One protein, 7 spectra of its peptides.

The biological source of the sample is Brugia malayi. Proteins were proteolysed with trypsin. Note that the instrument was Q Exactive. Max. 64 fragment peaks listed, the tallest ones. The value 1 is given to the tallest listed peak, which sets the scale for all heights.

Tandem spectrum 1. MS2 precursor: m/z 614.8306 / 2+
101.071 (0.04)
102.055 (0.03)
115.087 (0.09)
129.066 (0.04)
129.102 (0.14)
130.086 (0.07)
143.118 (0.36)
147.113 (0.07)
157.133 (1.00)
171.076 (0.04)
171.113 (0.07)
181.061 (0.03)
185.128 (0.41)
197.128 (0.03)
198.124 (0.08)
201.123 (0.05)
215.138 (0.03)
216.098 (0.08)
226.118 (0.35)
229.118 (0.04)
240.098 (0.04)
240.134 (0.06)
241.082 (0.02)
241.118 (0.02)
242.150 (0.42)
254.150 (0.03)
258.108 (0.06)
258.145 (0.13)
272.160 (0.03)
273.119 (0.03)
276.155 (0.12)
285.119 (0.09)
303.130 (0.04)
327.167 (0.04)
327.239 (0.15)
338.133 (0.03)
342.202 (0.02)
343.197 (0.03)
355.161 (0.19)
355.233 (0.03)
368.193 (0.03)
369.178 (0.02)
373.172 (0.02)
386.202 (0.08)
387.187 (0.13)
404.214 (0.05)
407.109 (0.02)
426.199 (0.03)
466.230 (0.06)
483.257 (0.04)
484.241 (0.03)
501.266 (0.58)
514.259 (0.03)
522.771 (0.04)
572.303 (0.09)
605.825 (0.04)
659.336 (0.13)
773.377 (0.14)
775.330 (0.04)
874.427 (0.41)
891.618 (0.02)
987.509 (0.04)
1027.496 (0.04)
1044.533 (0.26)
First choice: AIGITNSAPQEK
Match probability: 99%
Other contenders: none
Annotation:
ion	m/z
immonium Q	101.07
immonium E	102.06
y(1)-H2O	129.10
y(1)-NH3	130.09
IG-CO internal	143.12
y(1)	147.11
a(2)	157.13
IG internal	171.11
b(2)	185.13
IT-H2O internal	197.13
PQ-CO internal	198.12
IT internal	215.14
TN internal	216.10
PQ internal	226.12
QE-H2O internal	240.10
b(3)	242.15
GIT-H2O internal	254.15
QE internal	258.11
y(2)-H2O	258.15
GIT internal	272.16
NSA internal	273.12
y(2)	276.16
TNS-H2O internal	285.12
TNS internal	303.13
a(4)	327.24
PQE internal	355.16
b(4)	355.23
y(3)-H2O	386.20
y(3)	404.21
APQE internal	426.20
y(4)-H2O	483.26
y(4)-NH3	484.24
y(4)	501.27
y(10)-NH3^2	514.26
y(10)^2	522.77
y(5)	572.30
prec-H2O^2	605.83
y(6)	659.34
y(7)	773.38
y(8)	874.43
y(9)	987.51
y(10)-NH3	1027.50
y(10)	1044.53

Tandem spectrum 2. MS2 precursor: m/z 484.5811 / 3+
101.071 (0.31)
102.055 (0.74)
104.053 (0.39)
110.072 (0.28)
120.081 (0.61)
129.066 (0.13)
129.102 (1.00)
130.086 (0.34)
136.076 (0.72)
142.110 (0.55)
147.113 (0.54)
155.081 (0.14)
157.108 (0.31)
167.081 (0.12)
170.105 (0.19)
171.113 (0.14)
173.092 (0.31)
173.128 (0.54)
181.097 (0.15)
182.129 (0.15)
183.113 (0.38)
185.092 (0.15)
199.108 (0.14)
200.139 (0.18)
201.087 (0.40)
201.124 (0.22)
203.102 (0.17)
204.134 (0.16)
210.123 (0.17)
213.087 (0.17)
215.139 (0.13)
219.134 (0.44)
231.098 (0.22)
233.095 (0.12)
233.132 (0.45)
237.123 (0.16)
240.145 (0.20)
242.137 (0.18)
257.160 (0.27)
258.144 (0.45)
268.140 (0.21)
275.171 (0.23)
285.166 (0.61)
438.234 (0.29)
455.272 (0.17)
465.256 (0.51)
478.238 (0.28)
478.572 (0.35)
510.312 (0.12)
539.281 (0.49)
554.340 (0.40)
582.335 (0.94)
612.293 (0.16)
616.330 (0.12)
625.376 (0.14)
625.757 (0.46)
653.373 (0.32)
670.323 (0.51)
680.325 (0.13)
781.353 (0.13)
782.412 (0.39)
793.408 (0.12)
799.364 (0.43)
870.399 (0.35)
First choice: RQPTVAEMTYQK
Match probability: 99%
Other contenders: none
Annotation:
ion	m/z
immonium Q	101.07
immonium E	102.06
immonium M	104.05
y(1)-H2O	129.10
y(1)-NH3	130.09
immonium Y	136.08
y(1)	147.11
VA internal	171.11
AE-CO internal	173.09
TV-CO internal	173.13
PT-H2O internal	181.10
TV-H2O internal	183.11
PT internal	199.11
AE internal	201.09
TV internal	201.12
MT internal	233.10
b(4)-H2O^2	233.13
b(4)^2	242.14
y(2)-H2O	257.16
y(2)-NH3	258.14
b(2)-NH3	268.14
y(2)	275.17
b(2)	285.17
y(3)	438.23
b(4)-H2O	465.26
y(4)	539.28
a(5)	554.34
b(5)	582.34
a(6)	625.38
b(6)	653.37
y(5)	670.32
y(6)-H2O	781.35
b(7)	782.41
y(6)	799.36
y(7)	870.40

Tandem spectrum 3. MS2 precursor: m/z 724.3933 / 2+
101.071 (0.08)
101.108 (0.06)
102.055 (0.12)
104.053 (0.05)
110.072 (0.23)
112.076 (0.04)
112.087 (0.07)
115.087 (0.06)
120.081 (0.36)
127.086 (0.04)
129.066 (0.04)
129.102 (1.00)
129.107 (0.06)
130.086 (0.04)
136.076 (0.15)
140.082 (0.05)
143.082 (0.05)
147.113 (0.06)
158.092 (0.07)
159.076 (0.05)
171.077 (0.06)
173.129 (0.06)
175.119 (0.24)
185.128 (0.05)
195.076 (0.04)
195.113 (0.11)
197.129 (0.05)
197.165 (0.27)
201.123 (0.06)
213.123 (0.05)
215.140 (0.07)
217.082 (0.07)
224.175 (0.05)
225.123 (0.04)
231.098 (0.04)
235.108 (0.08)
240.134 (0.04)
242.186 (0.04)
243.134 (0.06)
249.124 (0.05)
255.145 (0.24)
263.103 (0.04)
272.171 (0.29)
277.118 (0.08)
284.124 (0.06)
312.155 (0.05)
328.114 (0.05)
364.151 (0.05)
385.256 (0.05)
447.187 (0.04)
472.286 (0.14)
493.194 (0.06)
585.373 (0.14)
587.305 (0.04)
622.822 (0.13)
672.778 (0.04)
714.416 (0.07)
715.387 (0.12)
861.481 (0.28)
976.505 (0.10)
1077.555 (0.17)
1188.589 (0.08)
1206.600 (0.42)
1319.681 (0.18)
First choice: KIETDFEISIPR
Match probability: 99%
Other contenders: none
Annotation:
ion	m/z
a(1)	101.11
immonium E	102.06
immonium R-NH3	112.09
immonium F	120.08
y(1)-NH3	158.09
IS-CO internal	173.13
y(1)	175.12
IS internal	201.12
IE-CO internal	215.14
TD internal	217.08
b(2)-H2O	224.18
IE-H2O internal	225.12
ET internal	231.10
DF-CO internal	235.11
b(2)	242.19
IE internal	243.13
FE-CO internal	249.12
y(2)-NH3	255.15
DF internal	263.10
y(2)	272.17
FE internal	277.12
TDF internal	364.15
y(3)	385.26
ETDF internal	493.19
y(5)	585.37
b(5)	587.31
y(6)	714.42
prec-H2O^2	715.39
y(7)	861.48
b(8)	976.51
y(9)	1077.56
y(10)-H2O	1188.59
y(10)	1206.60
y(11)	1319.68

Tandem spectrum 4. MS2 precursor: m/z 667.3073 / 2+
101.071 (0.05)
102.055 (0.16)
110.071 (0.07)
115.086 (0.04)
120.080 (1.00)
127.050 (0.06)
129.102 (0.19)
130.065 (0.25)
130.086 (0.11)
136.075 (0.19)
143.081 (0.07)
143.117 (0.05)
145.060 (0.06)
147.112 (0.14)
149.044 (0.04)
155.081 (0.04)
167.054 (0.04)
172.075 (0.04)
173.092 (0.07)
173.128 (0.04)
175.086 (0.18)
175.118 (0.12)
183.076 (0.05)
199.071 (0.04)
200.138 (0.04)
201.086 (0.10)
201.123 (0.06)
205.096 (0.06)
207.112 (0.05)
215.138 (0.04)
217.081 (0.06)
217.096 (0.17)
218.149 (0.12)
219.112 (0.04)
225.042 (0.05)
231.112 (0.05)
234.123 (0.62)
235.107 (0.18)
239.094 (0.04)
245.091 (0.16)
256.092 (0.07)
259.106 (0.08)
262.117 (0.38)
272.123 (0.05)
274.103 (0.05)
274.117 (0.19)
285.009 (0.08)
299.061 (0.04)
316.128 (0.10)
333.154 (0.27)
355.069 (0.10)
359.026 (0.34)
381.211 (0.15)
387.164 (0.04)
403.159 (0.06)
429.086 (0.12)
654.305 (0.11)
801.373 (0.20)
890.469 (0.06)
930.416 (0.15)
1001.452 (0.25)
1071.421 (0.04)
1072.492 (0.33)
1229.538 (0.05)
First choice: NFAAEFGSEYAK
Match probability: 99%
Other contenders: none
Annotation:
ion	m/z
immonium E	102.06
AA-CO internal	115.09
immonium F	120.08
GS-H2O internal	127.05
y(1)-H2O	129.10
y(1)-NH3	130.09
immonium Y	136.08
AA internal	143.08
GS internal	145.06
y(1)	147.11
AE-CO internal	173.09
AE-H2O internal	183.08
SE-H2O internal	199.07
y(2)-H2O	200.14
AE internal	201.09
y(2)-NH3	201.12
FG internal	205.10
YA-CO internal	207.11
SE internal	217.08
y(2)	218.15
FA internal	219.11
a(2)	234.12
YA internal	235.11
b(2)-NH3	245.09
GSE-H2O internal	256.09
b(2)	262.12
AAE internal	272.12
GSE internal	274.10
b(3)-NH3	316.13
b(3)	333.15
y(3)	381.21
b(4)-NH3	387.16
y(6)	654.31
y(7)	801.37
y(8)	930.42
y(9)	1001.45
y(10)	1072.49

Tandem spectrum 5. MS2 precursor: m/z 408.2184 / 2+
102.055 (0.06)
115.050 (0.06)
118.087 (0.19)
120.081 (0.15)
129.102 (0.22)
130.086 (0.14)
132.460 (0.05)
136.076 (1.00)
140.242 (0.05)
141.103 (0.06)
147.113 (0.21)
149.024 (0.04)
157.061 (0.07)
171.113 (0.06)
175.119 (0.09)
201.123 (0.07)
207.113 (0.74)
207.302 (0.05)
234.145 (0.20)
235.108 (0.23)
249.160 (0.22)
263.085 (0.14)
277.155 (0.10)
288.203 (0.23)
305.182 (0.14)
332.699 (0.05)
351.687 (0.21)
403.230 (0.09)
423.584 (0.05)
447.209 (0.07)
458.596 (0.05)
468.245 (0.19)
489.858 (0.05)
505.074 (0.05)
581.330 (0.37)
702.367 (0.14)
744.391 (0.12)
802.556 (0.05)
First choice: AYIYASK
Match probability: 99%
Other contenders: none
Annotation:
ion	m/z
y(1)-H2O	129.10
y(1)-NH3	130.09
immonium Y	136.08
y(1)	147.11
a(2)	207.11
y(2)	234.15
b(2)	235.11
YI-CO internal	249.16
YI internal	277.16
y(3)	305.18
y(4)	468.25
y(5)	581.33
y(6)	744.39

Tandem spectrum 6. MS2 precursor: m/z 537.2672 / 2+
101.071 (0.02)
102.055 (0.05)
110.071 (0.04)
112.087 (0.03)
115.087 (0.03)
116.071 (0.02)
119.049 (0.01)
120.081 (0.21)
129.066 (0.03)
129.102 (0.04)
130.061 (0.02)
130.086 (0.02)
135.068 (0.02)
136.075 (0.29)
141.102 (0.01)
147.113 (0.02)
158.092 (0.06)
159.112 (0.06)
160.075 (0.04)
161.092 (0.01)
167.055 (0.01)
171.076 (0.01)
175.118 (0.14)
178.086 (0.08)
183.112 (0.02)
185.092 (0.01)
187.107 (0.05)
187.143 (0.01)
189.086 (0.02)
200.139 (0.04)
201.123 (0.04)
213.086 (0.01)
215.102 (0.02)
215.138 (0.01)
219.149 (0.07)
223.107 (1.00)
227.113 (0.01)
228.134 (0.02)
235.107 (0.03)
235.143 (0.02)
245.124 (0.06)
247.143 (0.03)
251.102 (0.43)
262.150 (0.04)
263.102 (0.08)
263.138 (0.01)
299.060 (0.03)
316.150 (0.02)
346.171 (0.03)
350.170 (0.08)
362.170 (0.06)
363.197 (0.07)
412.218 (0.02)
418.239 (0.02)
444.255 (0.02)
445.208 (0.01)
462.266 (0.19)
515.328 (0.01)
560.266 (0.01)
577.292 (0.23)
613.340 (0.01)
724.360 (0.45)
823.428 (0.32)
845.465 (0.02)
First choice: SYVFDVTSR
Match probability: 99%
Other contenders: none
Annotation:
ion	m/z
immonium R-NH3	112.09
immonium F	120.08
immonium Y	136.08
y(1)-NH3	158.09
TS-CO internal	161.09
TS-H2O internal	171.08
y(1)	175.12
VT-H2O internal	183.11
DV-CO internal	187.11
TS internal	189.09
VT internal	201.12
DV internal	215.10
VF-CO internal	219.15
a(2)	223.11
FD-CO internal	235.11
YV-CO internal	235.14
y(2)-NH3	245.12
VF internal	247.14
b(2)	251.10
y(2)	262.15
FD internal	263.10
YV internal	263.14
DVT internal	316.15
y(3)-NH3	346.17
b(3)	350.17
VFD internal	362.17
y(3)	363.20
y(7)^2	412.22
y(4)-H2O	444.26
y(4)	462.27
y(5)-NH3	560.27
y(5)	577.29
y(6)	724.36
y(7)	823.43

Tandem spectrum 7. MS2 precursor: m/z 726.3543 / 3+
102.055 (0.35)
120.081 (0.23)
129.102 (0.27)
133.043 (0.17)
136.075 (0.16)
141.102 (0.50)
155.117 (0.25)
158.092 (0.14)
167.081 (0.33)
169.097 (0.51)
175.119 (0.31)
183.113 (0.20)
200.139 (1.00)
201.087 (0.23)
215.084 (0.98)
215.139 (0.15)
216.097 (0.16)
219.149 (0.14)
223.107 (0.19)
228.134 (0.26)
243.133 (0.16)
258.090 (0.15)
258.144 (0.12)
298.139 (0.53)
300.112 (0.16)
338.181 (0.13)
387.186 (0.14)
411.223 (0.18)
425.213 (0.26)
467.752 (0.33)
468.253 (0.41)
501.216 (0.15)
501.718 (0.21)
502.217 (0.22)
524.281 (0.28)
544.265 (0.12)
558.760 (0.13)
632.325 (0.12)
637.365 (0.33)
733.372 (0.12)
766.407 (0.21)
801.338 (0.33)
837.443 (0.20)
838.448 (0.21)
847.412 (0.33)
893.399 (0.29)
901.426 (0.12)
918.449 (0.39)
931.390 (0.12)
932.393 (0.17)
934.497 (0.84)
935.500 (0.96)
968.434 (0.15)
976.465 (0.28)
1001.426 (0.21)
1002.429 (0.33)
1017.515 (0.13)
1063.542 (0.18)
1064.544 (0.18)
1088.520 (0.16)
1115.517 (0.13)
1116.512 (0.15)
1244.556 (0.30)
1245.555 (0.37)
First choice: NIC[Carbamidomethyl]RPC[Carbamidomethyl]EAIEPAELVSYR
Match probability: 99%
Other contenders: none
Annotation:
ion	m/z
immonium E	102.06
immonium C(cam)	133.04
immonium Y	136.08
y(1)-NH3	158.09
y(1)	175.12
a(2)	200.14
b(2)	228.13
EPA internal	298.14
y(2)	338.18
AIEP internal	411.22
y(3)	425.21
y(8)^2	467.75
b(8)^2	501.22
y(4)	524.28
b(4)	544.27
y(5)	637.37
y(6)	766.41
y(7)	837.44
y(7) M+1	838.45
y(8)	934.50
y(8) M+1	935.50
b(8)	1001.43
y(9)	1063.54
y(9) M+1	1064.54

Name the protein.
Vitellogenin domain-containing protein (Bm14109, A0A4E9FEZ1).